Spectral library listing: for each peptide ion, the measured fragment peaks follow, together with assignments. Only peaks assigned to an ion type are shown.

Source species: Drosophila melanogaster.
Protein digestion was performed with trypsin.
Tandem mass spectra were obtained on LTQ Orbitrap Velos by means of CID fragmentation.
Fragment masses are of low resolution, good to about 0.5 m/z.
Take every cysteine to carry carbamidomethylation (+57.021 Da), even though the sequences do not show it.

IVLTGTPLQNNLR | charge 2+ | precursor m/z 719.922
516.40 / 9 y4
548.43 / 14 y10-H2O(2+)
557.39 / 11 y10(2+) or a6
567.34 / 19 b6-H2O
568.25 / 4 b6-H2O iso1
585.34 / 8 b6
604.98 / 50 y11-H2O(2+)
613.89 / 27 y11(2+)
644.36 / 8 y5
645.43 / 4 y5 iso1
663.54 / 8 y12(2+)
757.44 / 4 y6
854.49 / 100 y7
855.49 / 33 y7 iso1
905.58 / 4 b9-H2O
955.49 / 14 y8
956.45 / 6 y8 iso1
994.59 / 10 y9-H2O
1012.55 / 21 y9
1013.47 / 12 y9 iso1
1095.60 / 7 y10-H2O
1113.54 / 19 y10
1114.59 / 8 y10 iso1
1208.64 / 7 y11-H2O
1226.68 / 5 y11
1227.67 / 5 y11 iso1
Est. probability: 99%